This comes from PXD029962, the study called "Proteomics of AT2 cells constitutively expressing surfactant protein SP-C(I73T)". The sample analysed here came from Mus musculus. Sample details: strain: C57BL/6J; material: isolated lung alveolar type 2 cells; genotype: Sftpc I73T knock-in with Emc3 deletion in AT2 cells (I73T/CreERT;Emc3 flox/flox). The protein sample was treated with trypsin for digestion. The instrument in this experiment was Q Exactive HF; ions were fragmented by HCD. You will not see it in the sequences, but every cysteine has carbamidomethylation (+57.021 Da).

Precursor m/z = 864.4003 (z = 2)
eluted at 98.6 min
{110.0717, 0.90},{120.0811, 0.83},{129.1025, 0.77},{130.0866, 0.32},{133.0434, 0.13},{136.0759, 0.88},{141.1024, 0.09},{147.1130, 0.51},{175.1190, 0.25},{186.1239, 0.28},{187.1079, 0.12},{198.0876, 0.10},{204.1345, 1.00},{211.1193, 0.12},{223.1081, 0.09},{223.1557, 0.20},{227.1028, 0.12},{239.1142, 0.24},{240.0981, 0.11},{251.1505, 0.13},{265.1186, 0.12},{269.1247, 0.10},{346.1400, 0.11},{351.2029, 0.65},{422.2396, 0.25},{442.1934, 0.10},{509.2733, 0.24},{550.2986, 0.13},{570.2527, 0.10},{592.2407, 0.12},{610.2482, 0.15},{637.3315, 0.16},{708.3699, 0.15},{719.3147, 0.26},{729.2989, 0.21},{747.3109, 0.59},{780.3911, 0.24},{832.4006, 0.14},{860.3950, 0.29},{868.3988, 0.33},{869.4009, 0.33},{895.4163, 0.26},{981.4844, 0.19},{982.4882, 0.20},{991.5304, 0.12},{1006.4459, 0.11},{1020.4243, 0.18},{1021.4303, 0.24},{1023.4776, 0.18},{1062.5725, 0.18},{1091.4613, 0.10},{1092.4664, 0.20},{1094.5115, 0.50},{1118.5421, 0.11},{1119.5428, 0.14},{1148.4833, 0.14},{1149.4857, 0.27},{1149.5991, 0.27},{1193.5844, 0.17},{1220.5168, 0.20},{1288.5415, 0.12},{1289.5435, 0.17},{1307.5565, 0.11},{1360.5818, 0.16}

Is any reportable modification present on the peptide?
Yes, namely cyclisation to pyroglutamate on the N-terminus.

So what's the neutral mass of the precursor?
It is 1726.786 Da, since (m/z − 1.00728) × 2 gives that value.

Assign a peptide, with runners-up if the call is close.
{"[Gln->pyro-Glu]-QFSYTHICAGASAFGK": "almost certain, 99%"}

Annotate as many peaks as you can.
ion	m/z
y1	147.1130
y2	204.1345
y3	351.2029
y4	422.2396
y5	509.2733
y7	637.3315
y8	708.3699
y9	868.3988
y10	981.4844
y11	1118.5421
b3	346.1400
b5	610.2482
b6	747.3109
b7	860.3950
b8	1020.4243
b9	1091.4613
b10	1148.4833
y1-H2O	129.1025
y1-NH3	130.0866
y2-H2O	186.1239
y2-NH3	187.1079
b5-H2O	592.2407
b6-H2O	729.2989
b12-H2O	1288.5415
a6	719.3147
a7	832.4006
internal TH-CO	211.1193
internal HI-CO	223.1557
internal TH	239.1142
internal HI	251.1505
internal YT	265.1186
imm. H	110.0717
imm. F	120.0811
imm. C(cam)	133.0434
imm. Y	136.0759
y9 13C	869.4009
y10 13C	982.4882
y11 13C	1119.5428
b12-H2O 13C	1289.5435
Likely also present: VGCDESPSPSEQQVAQDTEEVFR (3+, m/z 865.38): y1 175.1190, y4 550.2986, y6 780.3911, y7 895.4163, y8 1023.4776, y9 1094.5115, y10 1193.5844